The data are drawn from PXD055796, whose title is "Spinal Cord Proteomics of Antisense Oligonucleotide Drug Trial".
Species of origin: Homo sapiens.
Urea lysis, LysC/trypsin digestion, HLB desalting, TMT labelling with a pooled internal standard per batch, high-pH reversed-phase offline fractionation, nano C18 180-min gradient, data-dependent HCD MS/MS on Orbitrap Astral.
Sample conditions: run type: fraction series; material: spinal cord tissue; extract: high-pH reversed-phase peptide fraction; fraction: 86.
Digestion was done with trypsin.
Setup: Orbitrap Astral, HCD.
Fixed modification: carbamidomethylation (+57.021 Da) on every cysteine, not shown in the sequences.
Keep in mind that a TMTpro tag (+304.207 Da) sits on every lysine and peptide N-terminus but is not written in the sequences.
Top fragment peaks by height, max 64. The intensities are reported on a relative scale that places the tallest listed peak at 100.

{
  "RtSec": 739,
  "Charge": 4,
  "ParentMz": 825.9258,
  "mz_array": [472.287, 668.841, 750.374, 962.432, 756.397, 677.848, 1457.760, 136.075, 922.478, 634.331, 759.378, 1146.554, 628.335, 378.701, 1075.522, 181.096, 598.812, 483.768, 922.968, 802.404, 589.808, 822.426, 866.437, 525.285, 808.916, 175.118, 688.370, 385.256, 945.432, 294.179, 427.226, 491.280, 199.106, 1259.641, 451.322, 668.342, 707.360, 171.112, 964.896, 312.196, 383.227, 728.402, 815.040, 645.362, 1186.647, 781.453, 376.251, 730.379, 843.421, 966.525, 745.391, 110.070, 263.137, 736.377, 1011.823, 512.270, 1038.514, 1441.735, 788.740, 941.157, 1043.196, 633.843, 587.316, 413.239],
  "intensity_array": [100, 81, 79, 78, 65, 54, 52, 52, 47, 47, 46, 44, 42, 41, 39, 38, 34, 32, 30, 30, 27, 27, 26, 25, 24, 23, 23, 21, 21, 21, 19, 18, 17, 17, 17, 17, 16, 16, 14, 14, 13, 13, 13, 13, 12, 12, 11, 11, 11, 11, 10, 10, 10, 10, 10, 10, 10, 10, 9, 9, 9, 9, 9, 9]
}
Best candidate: ADHQPLTEASYVNLPTIALCNTDSPLR (confidence 99%)
Modified residues: only the fixed ones; Formula: C137[13C]7H231N37[15N]2O47S; Monoisotopic mass: 3299.6781 Da; Error: -1.2 ppm; Share of listed intensity explained: 75%; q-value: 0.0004; Precursor neutral mass: 3299.674 Da; Order not fixed by the main ion series: T7-E8, N13-L14, P15-T16, P25-L26
Interpreted peaks: y4 (472.29), b10-H2O^2 (668.84), b11-H2O^2 (750.37), y8 (962.43), b4 (756.40), b10^2 (677.85), Y immonium (136.08), b14^2 (922.48), b9^2 (634.33), b11^2 (759.38), y10 (1146.55), b3 (628.34), b4^2 (378.70), y9 (1075.52), internal PT-H2O (181.10), b8^2 (598.81), b6^2 (483.77), y7 (802.40), b8-H2O^2 (589.81), b7-H2O^2 (525.29), b12^2 (808.92), y1 (175.12), y6 (688.37), y3 (385.26), b5^2 (427.23), b2 (491.28), internal PT (199.11), y11 (1259.64), internal PT-CO (171.11), internal PTIA (383.23), a4 (728.40), b1 (376.25), b6 (966.53), H immonium (110.07), internal YV (263.14), internal PLTEA (512.27), y5 (587.32)